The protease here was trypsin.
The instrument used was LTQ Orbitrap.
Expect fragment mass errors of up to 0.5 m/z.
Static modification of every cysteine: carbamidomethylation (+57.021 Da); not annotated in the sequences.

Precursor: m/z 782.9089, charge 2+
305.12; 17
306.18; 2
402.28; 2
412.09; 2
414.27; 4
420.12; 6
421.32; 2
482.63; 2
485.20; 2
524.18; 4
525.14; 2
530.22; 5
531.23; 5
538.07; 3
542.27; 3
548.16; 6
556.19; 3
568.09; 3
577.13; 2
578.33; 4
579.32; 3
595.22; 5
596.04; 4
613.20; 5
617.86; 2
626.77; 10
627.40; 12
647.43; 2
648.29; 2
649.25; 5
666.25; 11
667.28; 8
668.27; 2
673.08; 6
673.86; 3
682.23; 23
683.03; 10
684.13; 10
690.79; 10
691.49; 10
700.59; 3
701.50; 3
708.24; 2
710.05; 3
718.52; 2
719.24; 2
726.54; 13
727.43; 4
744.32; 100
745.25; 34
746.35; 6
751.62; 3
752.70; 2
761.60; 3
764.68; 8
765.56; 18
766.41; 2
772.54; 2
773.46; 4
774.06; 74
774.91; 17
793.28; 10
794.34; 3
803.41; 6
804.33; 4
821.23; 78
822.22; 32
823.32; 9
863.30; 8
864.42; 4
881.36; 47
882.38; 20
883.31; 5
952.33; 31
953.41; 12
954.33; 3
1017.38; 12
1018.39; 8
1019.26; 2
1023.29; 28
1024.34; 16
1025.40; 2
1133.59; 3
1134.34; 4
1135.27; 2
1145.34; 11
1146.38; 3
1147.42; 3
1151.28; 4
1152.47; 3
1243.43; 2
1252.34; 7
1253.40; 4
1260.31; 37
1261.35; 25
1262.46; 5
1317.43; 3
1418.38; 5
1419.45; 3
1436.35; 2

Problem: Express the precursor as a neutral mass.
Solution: Result 1563.803 Da; calc: (m/z − 1.00728) × 2.

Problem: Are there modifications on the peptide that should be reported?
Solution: The answer is no.

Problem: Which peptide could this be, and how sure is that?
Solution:
1) LAQTQAAHPVQDGTK (confidence 99%)

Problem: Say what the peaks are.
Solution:
y(7): 744.32
b(8): 821.23
parent-H2O²⁺: 774.06
y(8): 881.36
b(12): 1260.31
y(7) 13C: 745.25
b(8) 13C: 822.22
y(9): 952.33
y(10): 1023.29
b(12) 13C: 1261.35
y(8) 13C: 882.38
y(3): 305.12
y(10) 13C: 1024.34
y(14)²⁺: 726.54
y(9) 13C: 953.41
b(10): 1017.38
b(11): 1145.34
b(7)-H2O: 666.25
y(13)²⁺: 690.79
a(8): 793.28
y(12)²⁺: 626.77
b(10) 13C: 1018.39
y(8)-H2O: 863.30
y(12): 1252.34
y(4): 420.12
y(5): 548.16
b(8)-H2O: 803.41
b(6): 613.20
b(6)-H2O: 595.22
y(11)-NH3: 1134.34
y(12) 13C: 1253.40
b(5)-H2O: 524.18
b(4): 414.27
y(11): 1151.28
b(11) 13C: 1146.38
b(13): 1317.43
b(5): 542.27
y(11) 13C: 1152.47
b(12)-NH3: 1243.43
y(11)-NH3 13C: 1135.27

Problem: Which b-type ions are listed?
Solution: b4, b5, b6, b8, b10, b11, b12 and b13.